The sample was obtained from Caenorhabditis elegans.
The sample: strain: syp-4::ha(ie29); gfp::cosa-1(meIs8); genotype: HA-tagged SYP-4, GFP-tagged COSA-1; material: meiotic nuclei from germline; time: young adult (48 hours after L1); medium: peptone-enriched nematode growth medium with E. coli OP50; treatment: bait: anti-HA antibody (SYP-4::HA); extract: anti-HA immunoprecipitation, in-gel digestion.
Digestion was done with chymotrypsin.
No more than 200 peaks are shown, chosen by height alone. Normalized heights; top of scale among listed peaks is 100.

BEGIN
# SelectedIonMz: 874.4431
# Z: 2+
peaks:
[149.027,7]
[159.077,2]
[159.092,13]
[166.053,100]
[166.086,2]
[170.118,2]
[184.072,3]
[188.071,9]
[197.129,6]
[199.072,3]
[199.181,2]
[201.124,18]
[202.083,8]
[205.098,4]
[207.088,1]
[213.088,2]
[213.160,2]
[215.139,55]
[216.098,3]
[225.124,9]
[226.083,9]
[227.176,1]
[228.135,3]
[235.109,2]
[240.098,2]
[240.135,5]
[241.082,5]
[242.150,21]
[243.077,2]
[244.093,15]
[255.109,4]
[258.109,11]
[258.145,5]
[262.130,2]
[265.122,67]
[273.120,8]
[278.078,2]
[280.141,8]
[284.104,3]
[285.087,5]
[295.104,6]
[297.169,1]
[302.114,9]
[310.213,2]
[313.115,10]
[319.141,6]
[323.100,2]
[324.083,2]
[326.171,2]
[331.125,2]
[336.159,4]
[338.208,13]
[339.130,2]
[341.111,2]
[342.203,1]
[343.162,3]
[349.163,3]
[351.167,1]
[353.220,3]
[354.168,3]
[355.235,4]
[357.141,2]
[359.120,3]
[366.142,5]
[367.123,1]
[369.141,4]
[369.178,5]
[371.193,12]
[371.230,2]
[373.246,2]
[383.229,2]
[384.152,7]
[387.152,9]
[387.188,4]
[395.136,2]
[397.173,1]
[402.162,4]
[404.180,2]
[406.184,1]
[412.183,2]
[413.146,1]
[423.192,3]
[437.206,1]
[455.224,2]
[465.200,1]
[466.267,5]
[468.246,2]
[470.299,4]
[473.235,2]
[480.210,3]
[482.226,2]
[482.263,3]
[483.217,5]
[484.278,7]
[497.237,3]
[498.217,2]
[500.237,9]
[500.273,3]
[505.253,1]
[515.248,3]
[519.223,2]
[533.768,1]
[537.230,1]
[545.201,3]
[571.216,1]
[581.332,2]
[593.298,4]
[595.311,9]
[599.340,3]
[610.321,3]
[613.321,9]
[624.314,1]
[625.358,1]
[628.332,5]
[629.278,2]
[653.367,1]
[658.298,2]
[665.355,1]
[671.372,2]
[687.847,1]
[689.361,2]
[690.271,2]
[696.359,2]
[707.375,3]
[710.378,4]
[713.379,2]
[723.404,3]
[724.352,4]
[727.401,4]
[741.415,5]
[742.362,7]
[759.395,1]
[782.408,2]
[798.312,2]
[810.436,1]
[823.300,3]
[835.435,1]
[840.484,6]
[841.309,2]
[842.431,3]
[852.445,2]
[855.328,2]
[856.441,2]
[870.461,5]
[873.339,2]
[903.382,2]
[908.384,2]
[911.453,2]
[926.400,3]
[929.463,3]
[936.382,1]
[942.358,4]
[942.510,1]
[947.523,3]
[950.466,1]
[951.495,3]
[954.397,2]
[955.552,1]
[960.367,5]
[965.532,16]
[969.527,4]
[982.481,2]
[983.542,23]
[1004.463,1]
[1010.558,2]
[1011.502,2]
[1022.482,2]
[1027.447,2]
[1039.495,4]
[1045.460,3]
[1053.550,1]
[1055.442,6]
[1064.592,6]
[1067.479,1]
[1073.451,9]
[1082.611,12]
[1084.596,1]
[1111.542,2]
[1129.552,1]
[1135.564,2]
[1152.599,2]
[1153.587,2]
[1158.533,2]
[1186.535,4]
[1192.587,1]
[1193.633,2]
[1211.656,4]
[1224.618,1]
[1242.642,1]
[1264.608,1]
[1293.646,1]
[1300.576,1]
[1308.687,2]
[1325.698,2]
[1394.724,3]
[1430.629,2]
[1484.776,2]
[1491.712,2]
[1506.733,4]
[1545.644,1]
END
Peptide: EILQEEKLVENSAVM(+15.99) - 99%
Modifications: oxidation on M15; Chemical formula: C74H126N18O28S; Explained intensity: 61%; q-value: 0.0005; From protein: Probable ornithine aminotransferase, mitochondrial (oatr-1, Q18040); Residues: 319-333; Taxon: Caenorhabditis elegans
Assignments: SA internal 159.077, y1 166.053, NS-H2O internal 184.072, IL-CO internal 199.181, y2-CH4SO 201.124, NS internal 202.083, LV internal 213.160, a2 215.139, EN-CO internal 216.098, b2-H2O 225.124, EN-H2O internal 226.083, IL internal 227.176, QE-H2O internal 240.098, EK-H2O internal 240.135, LQ internal 242.150, EN internal 244.093, NSA-H2O internal 255.109, QE internal 258.109, EK internal 258.145, y2 265.122, NSA internal 273.120, ENS-H2O internal 313.115, ENS internal 331.125, y3 336.159, b3-H2O 338.208, LVE internal 342.203, VEN internal 343.162, EKL-H2O internal 353.220, ILQ internal 355.235, QEE-H2O internal 369.141, EEK-H2O internal 369.178, LQE internal 371.193, EKL internal 371.230, QEE internal 387.152, EEK internal 387.188, ENSA internal 402.162, y4 423.192, b4-H2O 466.267, EKLV internal 470.299, y5-CH4SO 473.235, b4 484.278, LQEE internal 500.237, EEKL internal 500.273, QEEK internal 515.248, y5-H2O 519.223, y5 537.230, b5-H2O 595.311, b5 613.321, b6-H2O 724.352, b6 742.362, b7-H2O 852.445, b7 870.461, a8 955.552, b8-H2O 965.532, b8 983.542, b9-H2O 1064.592, b9 1082.611, y10 1135.564, b10 1211.656, y11 1264.608, b11 1325.698, b12-H2O 1394.724